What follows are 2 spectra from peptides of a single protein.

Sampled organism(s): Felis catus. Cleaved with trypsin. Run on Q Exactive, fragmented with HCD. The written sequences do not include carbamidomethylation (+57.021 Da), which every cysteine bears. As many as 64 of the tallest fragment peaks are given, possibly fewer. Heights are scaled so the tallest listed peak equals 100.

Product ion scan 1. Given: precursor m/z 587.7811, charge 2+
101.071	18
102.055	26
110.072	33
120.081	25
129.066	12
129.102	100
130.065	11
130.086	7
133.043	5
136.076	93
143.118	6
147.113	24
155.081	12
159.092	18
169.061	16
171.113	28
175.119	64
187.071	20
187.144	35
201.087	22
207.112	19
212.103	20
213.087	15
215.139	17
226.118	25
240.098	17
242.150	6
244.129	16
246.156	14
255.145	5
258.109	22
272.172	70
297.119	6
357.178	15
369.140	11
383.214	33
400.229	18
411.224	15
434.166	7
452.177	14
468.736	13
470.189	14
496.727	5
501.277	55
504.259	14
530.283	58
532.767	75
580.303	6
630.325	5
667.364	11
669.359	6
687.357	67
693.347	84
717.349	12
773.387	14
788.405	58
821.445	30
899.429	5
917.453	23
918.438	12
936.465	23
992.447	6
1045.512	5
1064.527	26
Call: EGAETWTQPR
Confidence in the match: 0.99
Other candidates: n/a
What each peak is: 272.172 [y(2)], 687.357 [y(5)], 175.119 [y(1)], 788.405 [y(6)], 501.277 [y(4)], 102.055 [a(1)], 917.453 [y(7)], 258.109 [b(3)], 187.071 [b(2)], 159.092 [immonium W], 400.229 [y(3)], 101.071 [immonium Q], 240.098 [b(3)-H2O], 169.061 [b(2)-H2O], 470.189 [b(5)-H2O], 369.140 [b(4)-H2O], 899.429 [y(7)-H2O], 255.145 [y(2)-NH3], 1045.512 [y(9)]

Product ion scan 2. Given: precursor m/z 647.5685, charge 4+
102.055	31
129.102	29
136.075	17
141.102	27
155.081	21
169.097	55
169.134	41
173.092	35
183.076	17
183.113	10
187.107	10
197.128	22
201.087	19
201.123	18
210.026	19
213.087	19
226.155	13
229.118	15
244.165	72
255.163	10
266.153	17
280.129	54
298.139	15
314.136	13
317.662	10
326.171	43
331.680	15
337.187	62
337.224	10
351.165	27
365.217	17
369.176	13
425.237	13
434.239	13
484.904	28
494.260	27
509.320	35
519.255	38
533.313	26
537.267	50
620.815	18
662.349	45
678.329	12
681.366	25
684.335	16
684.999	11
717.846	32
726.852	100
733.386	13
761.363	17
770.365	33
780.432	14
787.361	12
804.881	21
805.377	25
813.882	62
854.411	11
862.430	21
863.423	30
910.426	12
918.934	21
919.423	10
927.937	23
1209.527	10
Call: EAPAPAPVEVSSPDTTEEVGDHKPK
Confidence in the match: 0.99
Other candidates: n/a
What each peak is: 726.852 [y(13)++], 244.165 [y(2)], 813.882 [y(15)++], 337.187 [int(APAP)], 169.097 [int(AP)], 280.129 [b(3)-H2O], 537.267 [b(6)], 326.171 [int(PVE)], 169.134 [int(PV-CO)], 519.255 [b(6)-H2O], 173.092 [a(2)], 509.320 [y(4)], 770.365 [y(14)++], 717.846 [y(13)-H2O++], 102.055 [a(1)], 863.423 [y(16)++], 129.102 [y(1)-H2O], 484.904 [y(13)+++], 351.165 [b(4)-H2O], 494.260 [int(PAPVE)], 141.102 [int(AP-CO)], 805.377 [y(15)-NH3++], 681.366 [y(6)], 927.937 [y(17)++], 197.128 [int(PV)], 918.934 [y(17)-H2O++], 862.430 [b(9)], 804.881 [y(15)-H2O++], 201.087 [b(2)], 213.087 [int(PD)], 620.815 [y(11)++], 201.123 [int(VE-CO)], 365.217 [int(PAPV)], 183.076 [b(2)-H2O], 761.363 [y(14)-H2O++], 684.335 [y(19)+++], 229.118 [int(VE)], 298.139 [b(3)], 780.432 [y(7)], 733.386 [b(8)], 226.155 [y(2)-H2O], 434.239 [int(PAPAP)], 369.176 [b(4)], 314.136 [int(PDT)], 425.237 [int(PVEV)], 678.329 [y(12)++], 854.411 [y(16)-H2O++], 919.423 [y(17)-NH3++], 255.163 [y(4)++], 187.107 [int(VS)]

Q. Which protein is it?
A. PDZ domain-containing protein (PDZK1, A0ABI7ZKX1).

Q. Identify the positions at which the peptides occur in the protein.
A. EGAETWTQPR (200-209), EAPAPAPVEVSSPDTTEEVGDHKPK (426-450).

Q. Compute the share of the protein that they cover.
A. They cover 35 of 592 residues (6%).